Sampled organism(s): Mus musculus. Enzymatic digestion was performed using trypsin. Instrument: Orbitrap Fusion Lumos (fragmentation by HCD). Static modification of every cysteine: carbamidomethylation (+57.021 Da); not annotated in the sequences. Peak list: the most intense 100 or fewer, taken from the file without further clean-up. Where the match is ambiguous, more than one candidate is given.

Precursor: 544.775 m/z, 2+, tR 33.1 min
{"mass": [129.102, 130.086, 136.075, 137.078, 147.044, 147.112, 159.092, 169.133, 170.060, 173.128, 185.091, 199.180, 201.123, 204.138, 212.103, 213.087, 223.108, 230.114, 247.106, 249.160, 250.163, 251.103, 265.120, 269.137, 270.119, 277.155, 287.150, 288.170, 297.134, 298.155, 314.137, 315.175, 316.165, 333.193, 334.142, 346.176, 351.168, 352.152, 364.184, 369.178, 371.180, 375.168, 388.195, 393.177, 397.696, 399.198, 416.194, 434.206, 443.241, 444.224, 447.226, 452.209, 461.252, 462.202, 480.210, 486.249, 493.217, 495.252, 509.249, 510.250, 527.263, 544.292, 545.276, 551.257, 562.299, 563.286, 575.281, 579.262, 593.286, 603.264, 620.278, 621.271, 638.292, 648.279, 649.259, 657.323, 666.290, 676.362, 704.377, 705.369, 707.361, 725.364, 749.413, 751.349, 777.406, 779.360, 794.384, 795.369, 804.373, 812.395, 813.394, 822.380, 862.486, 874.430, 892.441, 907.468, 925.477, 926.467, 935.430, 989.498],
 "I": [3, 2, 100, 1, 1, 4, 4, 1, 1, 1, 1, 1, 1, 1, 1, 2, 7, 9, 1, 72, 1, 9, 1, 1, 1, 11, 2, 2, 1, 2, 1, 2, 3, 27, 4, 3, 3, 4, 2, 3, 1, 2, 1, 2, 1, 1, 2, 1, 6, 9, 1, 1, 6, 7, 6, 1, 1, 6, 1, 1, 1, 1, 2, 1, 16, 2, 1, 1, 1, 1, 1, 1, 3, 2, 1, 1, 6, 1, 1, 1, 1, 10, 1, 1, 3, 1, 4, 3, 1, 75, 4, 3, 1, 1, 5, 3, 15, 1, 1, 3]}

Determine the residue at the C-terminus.
K (lysine).

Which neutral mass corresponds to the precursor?
1087.535 Da, from (m/z − 1.00728) × 2.

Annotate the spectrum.
147.112 is y1; 333.193 is y2; 461.252 is y3; 562.299 is y4; 725.364 is y5; 812.395 is y6; 925.477 is y7; 277.155 is b2; 364.184 is b3; 129.102 is y1-H2O; 130.086 is y1-NH3; 316.165 is y2-NH3; 443.241 is y3-H2O; 444.224 is y3-NH3; 544.292 is y4-H2O; 794.384 is y6-H2O; 795.369 is y6-NH3; 397.696 is y6-H2O 2+; 907.468 is y7-H2O; 346.176 is b3-H2O; 249.160 is a2; 173.128 is LS-CO internal; 201.123 is LS internal; 212.103 is TQ-H2O internal; 223.108 is SY-CO internal; 230.114 is TQ internal; 247.106 is YT-H2O internal; 251.103 is SY internal; 265.120 is YT internal; 334.142 is SYT-H2O internal; 352.152 is SYT internal; 375.168 is YTQ-H2O internal; 393.177 is YTQ internal; 416.194 is TQW internal; 480.210 is SYTQ internal; 136.075 is immonium Y; 159.092 is immonium W; 137.078 is immonium Y iso1; 250.163 is a2 iso1; 813.394 is y6 iso1

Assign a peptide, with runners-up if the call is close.
YLSYTQWK - 99%

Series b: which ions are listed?
b2 and b3.